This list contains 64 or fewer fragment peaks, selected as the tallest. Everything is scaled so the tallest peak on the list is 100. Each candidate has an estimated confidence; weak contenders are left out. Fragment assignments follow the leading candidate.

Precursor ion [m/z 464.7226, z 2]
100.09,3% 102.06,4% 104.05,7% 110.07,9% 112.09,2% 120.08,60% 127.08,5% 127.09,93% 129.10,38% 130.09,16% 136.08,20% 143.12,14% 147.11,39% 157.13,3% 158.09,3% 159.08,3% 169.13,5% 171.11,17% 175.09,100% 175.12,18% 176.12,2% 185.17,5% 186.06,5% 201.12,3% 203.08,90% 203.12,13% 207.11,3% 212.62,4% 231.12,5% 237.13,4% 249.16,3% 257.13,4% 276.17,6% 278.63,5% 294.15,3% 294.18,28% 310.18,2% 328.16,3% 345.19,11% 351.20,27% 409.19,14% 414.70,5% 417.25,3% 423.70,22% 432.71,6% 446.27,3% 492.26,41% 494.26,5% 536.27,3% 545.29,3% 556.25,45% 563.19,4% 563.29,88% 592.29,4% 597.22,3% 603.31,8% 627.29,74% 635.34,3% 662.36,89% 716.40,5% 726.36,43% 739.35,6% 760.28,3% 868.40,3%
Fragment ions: 175.12: y1 +R; 409.19: y3 +SM(ox); 556.25: y4 +F; 278.63: y4++; 627.29: y5 +A; 726.36: y6 +V; 203.08: b2 +AM; 158.09: y1-NH3; 345.19: y3-CH4SO; 492.26: y4-CH4SO; 563.29: y5-CH4SO; 662.36: y6-CH4SO; 175.09: a2; 104.05: immonium M; 112.09: immonium R-NH3; 120.08: immonium F
Hits: {"AMVAFSM(ox)R": "99%"}
Modified residues: oxidation on M7
Molecular formula: C39H65N11O11S2
Theoretical neutral mass: 927.4306 Da
Mass error: +0.0 ppm
Intensity explained: 59%
Backbone bonds with an ion: 5 of 7
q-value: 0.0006
Observed mass: 927.431 Da

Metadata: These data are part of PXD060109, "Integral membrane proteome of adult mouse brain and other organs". The biological source of the sample is Mus musculus. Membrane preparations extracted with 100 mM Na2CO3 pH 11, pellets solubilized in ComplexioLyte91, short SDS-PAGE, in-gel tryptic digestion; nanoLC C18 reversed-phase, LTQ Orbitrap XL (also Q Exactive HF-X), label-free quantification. Experimental condition: genotype: wild type; material: kidney; extract: integral membrane fraction (carbonate-extracted); time: adult. The sample was digested using trypsin.